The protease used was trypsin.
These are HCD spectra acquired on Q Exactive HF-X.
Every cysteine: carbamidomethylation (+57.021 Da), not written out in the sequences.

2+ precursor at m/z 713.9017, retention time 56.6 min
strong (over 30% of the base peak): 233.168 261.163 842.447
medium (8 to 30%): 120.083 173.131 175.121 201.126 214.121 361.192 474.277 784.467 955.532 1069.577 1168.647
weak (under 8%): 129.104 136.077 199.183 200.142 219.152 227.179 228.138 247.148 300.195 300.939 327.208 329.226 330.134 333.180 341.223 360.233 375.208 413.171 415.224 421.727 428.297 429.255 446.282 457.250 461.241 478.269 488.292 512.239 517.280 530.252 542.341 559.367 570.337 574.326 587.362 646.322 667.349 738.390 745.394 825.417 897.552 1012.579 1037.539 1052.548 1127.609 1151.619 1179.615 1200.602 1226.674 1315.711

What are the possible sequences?
SLVDDIPLIQGEK
How sure: very strong, 99%
Other contenders: none in contention

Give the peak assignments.
333.18: y3 +GEK, 461.24: y4 +Q, 574.33: y5 +I, 784.47: y7 +PL, 897.55: y8 +I, 1012.58: y9 +D, 1127.61: y10 +D, 1226.67: y11 +V, 201.13: b2 +SL, 300.20: b3 +V, 415.22: b4 +D, 530.25: b5 +D, 129.10: y1-H2O, 512.24: b5-H2O, 173.13: a2